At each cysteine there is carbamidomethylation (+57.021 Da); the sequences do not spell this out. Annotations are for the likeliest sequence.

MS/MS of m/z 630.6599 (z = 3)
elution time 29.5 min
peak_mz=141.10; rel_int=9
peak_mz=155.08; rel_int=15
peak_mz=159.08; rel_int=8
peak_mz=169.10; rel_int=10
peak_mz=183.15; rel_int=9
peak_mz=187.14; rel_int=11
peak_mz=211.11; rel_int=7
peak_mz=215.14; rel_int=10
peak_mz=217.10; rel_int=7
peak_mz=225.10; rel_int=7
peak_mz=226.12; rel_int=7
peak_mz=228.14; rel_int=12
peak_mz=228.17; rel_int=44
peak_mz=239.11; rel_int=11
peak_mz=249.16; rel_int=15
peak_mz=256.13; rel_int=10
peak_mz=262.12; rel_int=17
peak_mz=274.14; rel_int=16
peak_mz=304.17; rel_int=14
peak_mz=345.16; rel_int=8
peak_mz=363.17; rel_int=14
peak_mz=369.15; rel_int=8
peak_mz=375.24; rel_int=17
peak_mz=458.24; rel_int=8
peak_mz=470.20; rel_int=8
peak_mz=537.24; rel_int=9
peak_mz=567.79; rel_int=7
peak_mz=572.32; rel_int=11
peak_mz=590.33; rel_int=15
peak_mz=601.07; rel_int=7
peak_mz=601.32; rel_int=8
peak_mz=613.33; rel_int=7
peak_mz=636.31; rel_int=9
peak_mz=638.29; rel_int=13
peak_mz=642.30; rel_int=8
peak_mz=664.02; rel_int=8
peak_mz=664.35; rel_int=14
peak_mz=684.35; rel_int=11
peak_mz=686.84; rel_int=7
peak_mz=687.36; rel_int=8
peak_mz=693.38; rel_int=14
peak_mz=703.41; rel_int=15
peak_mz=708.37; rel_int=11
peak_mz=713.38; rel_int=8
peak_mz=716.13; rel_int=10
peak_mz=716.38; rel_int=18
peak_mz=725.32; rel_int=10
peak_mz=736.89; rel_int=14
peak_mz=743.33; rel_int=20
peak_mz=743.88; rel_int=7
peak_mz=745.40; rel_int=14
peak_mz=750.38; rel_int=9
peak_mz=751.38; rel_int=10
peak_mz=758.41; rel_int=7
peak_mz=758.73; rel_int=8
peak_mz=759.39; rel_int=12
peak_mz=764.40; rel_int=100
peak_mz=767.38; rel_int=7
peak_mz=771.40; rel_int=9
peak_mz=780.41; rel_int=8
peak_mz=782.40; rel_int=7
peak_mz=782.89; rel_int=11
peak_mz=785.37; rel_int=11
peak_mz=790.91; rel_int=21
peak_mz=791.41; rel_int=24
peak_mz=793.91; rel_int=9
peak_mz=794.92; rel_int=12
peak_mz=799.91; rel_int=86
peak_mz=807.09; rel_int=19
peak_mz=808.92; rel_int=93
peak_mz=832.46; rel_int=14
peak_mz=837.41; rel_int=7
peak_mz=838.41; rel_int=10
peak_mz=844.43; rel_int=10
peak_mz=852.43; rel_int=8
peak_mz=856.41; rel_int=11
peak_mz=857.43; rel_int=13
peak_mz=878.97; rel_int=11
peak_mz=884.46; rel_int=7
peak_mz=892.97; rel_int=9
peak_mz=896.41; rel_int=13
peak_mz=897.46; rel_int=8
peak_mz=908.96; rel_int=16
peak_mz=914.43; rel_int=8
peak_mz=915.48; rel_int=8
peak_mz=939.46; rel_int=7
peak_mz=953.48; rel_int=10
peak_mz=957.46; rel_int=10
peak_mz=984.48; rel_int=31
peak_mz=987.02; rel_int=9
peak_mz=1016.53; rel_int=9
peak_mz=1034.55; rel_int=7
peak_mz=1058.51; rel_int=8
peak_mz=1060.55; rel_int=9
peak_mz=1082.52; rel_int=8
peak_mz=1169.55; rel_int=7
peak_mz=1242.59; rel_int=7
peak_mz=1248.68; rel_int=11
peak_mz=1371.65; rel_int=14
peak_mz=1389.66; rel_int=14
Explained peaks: 274.14 = y3, 743.33 = y8, 856.41 = y9, 957.46 = y10, 1058.51 = y11, 228.17 = b2, 375.24 = b3, 590.33 = b5, 703.41 = b6, 832.46 = b7, 1034.55 = b9, 1248.68 = b11, 693.38 = b12^2+, 736.89 = b13^2+, 780.41 = b14^2+, 808.92 = b15^2+, 892.97 = b17^2+, 159.08 = y2-H2O, 256.13 = y3-H2O, 725.32 = y8-H2O, 363.17 = y8-H2O^2+, 838.41 = y9-H2O, 939.46 = y10-H2O, 1169.55 = y12-H2O, 572.32 = b5-H2O, 771.40 = b14-H2O^2+, 799.91 = b15-H2O^2+, 884.46 = b17-NH3^2+, 226.12 = int. GPA, 369.15 = int. HSSG
Candidate peptides:
1) VKFNTLETTLTHSSGPAS, 99%
PTMs: none; Calculated monoisotopic mass: 1888.9531 Da; Error: +2.5 ppm; Observed mass: 1888.958 Da; Termini: one end was not made by the enzyme; Order taken from the database: V1-K2, N4-T5, P16-A17

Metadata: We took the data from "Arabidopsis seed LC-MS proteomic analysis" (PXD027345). Organism of origin: Arabidopsis thaliana. Freeze-dried seeds extracted in Tris/sucrose/KCl/MgCl2 buffer with cycloheximide and chloramphenicol; chloroform/methanol precipitation; tryptic digest; Oasis HLB SPE cleanup; nanoAcquity 2-D UPLC coupled to Q Exactive HF. Experimental condition: strain: Columbia-0; material: germinating seeds; genotype: wild type; extract: total protein, chloroform/methanol precipitation, tryptic digest. Proteins were cut into peptides with trypsin. Tandem mass spectra were obtained on Q Exactive HF by means of HCD fragmentation.